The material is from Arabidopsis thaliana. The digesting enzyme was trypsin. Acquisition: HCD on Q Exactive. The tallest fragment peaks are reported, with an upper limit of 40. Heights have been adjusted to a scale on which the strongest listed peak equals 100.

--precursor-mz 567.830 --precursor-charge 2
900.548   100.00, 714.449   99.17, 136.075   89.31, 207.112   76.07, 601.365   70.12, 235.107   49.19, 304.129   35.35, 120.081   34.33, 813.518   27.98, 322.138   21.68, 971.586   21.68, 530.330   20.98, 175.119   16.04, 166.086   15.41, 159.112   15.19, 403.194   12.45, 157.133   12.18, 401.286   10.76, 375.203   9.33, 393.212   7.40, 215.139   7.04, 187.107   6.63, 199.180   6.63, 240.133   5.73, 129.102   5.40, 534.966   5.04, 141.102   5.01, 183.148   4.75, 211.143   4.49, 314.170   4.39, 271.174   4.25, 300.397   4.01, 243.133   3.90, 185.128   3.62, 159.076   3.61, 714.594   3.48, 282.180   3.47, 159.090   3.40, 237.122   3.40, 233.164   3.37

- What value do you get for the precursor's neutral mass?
  Neutral mass = 2 × (m/z − 1.00728) = 1133.645 Da.

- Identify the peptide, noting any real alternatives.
  YASVIAEILR
Confidence in the match: very high, 99%

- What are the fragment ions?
  175.119 is y1, 401.286 is y3, 530.330 is y4, 601.365 is y5, 714.449 is y6, 813.518 is y7, 900.548 is y8, 971.586 is y9, 235.107 is b2, 322.138 is b3, 271.174 is y2-NH3, 304.129 is b3-H2O, 403.194 is b4-H2O, 207.112 is a2, 157.133 is int. IA-CO, 159.076 is int. AS, 159.112 is int. SV-CO, 185.128 is int. IA, 187.107 is int. SV, 215.139 is int. EI-CO, 243.133 is int. EI, 314.170 is int. IAE, 136.075 is imm. Y

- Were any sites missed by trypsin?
  Zero missed sites.

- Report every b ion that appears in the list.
  b2 and b3.

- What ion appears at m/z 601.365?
  The peak at m/z 601.365 is y5: the last 5 residues (AEILR), charge 1+.